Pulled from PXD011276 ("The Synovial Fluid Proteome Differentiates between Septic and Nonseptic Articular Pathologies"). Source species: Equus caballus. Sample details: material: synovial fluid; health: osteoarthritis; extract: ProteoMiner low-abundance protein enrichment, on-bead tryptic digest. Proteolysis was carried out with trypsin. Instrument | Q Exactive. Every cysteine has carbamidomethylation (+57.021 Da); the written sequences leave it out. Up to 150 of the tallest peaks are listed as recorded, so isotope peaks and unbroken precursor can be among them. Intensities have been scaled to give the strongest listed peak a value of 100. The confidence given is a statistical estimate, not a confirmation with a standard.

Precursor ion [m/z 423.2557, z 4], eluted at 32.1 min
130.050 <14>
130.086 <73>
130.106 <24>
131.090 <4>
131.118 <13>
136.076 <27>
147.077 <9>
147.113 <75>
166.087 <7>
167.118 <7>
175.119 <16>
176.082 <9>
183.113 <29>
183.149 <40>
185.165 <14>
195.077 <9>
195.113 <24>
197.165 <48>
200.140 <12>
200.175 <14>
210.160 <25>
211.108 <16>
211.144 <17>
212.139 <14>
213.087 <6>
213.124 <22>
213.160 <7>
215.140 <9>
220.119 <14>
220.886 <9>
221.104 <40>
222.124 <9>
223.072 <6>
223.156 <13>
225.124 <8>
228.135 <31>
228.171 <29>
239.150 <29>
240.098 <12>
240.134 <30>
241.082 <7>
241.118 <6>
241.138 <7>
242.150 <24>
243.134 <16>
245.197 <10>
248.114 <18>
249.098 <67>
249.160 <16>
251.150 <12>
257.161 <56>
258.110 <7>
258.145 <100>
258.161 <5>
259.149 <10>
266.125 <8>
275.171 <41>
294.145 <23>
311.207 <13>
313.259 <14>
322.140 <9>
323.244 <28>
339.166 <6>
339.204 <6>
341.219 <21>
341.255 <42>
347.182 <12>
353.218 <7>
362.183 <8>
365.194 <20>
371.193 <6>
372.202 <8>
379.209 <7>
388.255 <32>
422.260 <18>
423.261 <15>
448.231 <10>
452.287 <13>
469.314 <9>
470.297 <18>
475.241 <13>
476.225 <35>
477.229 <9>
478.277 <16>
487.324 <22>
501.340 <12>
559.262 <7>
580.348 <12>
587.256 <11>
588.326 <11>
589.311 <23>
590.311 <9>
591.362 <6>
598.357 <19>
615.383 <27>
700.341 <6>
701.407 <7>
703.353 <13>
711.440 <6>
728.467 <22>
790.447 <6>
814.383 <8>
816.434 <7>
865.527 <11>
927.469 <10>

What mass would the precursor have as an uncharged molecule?
1688.994 Da, obtained as 4 × (m/z − 1.00728).

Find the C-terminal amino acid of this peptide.
It is lysine (K).

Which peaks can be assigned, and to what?
147.113 → y1
275.171 → y2
388.255 → y3
501.340 → y4
615.383 → y5
728.467 → y6
865.527 → y7
228.171 → b2
341.255 → b3
470.297 → b4
598.357 → b5
130.086 → y1-NH3
257.161 → y2-H2O
258.145 → y2-NH3
711.440 → y6-NH3
210.160 → b2-H2O
211.144 → b2-NH3
323.244 → b3-H2O
452.287 → b4-H2O
580.348 → b5-H2O
200.175 → a2
313.259 → a3
341.219 → internal INL
365.194 → internal VQH
371.193 → internal IEQ
379.209 → internal QHI
478.277 → internal VQHI
131.090 → y1-NH3 isotope
259.149 → y2-NH3 isotope

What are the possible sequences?
KVIEQVQHINLLQK, probability 99%

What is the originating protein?
Fibrinogen alpha chain (FGA, A0A3Q2HTG2), residues 141 to 154.